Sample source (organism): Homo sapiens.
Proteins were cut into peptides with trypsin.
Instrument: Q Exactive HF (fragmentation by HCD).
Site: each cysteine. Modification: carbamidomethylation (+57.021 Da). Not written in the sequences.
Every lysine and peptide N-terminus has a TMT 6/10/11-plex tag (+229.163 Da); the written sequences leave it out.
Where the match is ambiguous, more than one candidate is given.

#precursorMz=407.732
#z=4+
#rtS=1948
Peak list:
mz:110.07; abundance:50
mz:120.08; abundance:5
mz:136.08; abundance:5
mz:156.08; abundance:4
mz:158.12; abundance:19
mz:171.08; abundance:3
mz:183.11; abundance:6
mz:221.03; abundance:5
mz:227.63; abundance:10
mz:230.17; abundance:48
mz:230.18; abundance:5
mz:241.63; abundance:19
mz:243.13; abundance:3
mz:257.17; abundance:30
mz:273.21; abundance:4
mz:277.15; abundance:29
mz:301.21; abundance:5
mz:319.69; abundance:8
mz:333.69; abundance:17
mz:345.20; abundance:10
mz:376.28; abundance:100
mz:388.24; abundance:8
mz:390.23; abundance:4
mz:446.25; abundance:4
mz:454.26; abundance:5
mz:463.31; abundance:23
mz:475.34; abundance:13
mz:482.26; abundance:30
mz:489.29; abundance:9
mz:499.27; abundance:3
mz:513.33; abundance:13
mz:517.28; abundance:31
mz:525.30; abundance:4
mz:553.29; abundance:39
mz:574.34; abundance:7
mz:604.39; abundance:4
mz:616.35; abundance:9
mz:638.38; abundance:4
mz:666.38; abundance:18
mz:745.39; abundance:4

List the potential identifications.
DHALLEEQSK, 99%

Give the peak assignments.
376.28 (y1), 463.31 (y2), 345.20 (b1), 482.26 (b2), 241.63 (b2++), 553.29 (b3), 277.15 (b3++), 666.38 (b4), 333.69 (b4++), 390.23 (b5++), 574.34 (y3-NH3), 454.26 (a2), 525.30 (a3), 638.38 (a4), 243.13 (internal-LE), 110.07 (imm. H), 230.17 (intact tag)

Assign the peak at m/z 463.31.
What appears at m/z 463.31 is y2, namely the last 2 residues (SK), charge 1+.

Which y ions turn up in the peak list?
y1 and y2.